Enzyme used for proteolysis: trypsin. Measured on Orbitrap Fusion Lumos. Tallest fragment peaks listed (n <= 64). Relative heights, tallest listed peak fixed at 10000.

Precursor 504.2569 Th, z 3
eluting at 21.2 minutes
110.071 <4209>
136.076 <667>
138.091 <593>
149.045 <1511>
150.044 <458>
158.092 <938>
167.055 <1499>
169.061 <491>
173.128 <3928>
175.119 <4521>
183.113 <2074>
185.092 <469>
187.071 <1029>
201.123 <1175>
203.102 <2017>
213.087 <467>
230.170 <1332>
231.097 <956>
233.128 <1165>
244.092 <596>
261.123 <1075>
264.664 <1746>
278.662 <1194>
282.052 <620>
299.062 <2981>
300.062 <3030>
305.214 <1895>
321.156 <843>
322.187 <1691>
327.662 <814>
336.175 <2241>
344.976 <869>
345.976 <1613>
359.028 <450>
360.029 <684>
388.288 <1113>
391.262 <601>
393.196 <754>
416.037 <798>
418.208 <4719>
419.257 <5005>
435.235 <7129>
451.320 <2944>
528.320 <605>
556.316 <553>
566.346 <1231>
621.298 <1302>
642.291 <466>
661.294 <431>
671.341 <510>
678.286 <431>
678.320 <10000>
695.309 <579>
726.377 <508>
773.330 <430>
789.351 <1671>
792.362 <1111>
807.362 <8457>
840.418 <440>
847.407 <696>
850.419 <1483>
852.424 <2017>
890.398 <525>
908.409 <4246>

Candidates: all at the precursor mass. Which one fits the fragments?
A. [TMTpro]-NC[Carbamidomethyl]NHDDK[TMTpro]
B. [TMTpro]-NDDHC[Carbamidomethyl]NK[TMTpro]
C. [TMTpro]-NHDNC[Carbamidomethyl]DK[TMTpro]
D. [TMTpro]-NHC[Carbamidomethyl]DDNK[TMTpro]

Candidate C: [TMTpro]-NHDNC[Carbamidomethyl]DK[TMTpro]. Per candidate, the matched b and y ions number 3 for A, 2 for B, 10 for C and 4 for D.

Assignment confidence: 99%
Ion assignments: b1 at 419.257; immonium H at 110.071; y1 at 451.320; b3^2 at 336.175; intact tag at 305.214; y2 at 566.346; b2^2 at 278.662; b3-NH3^2 at 327.662; b4^2 at 393.196; a2 at 528.320; a1 at 391.262; b2 at 556.316; b3 at 671.341; y3 at 726.377; y4 at 840.418